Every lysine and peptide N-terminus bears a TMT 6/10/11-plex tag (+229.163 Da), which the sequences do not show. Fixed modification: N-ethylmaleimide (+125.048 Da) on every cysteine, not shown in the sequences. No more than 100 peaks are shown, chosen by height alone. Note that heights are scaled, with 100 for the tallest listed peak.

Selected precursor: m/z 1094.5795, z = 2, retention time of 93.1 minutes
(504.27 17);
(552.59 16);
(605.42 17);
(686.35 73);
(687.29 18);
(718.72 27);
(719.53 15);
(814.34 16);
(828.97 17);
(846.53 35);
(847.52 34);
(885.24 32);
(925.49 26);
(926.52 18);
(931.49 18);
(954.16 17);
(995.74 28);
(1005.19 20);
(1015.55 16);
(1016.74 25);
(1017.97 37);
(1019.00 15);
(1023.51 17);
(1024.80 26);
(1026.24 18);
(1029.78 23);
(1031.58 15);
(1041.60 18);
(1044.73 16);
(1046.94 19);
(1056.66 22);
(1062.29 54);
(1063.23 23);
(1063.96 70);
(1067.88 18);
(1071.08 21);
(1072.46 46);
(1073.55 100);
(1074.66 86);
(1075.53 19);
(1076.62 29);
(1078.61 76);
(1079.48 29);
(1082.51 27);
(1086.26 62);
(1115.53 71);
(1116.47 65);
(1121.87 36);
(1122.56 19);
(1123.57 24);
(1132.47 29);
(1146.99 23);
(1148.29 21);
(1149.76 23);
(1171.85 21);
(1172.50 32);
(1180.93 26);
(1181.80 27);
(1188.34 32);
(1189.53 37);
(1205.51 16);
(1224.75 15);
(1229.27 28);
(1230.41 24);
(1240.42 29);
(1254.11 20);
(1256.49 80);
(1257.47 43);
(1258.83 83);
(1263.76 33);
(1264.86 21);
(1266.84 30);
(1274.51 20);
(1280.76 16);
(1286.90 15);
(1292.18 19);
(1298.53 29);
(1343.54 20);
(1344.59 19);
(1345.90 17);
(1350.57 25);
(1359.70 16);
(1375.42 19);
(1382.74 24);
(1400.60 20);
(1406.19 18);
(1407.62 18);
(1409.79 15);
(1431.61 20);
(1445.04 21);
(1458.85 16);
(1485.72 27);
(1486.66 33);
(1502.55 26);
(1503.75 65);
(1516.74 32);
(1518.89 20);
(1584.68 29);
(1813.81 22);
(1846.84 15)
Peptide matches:
* ICDQWDNLGALTQK (secure, 99%)
Mass error: +2.0 ppm
Explained intensity: 16%
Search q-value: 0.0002
Taxon: Mus musculus
Order taken from the database: I1-D3, W5-D6, N7-L8, G9-L11, Q13-K14
Assigned peaks: y2 = 504.27, y3 = 605.42, y6 = 846.53, y8 = 1073.55, b3 = 686.35, b4 = 814.34, b6 = 1115.53, y8-NH3 = 1056.66, b3 M+1 = 687.29, y8 M+1 = 1074.66

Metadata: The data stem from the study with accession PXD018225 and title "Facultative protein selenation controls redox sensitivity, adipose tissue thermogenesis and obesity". Species: Mus musculus. Proteolysis was carried out with trypsin. The spectra come from LTQ Orbitrap Velos, and fragmentation was by CID. Low-resolution MS/MS; allow 0.5 m/z on fragment masses.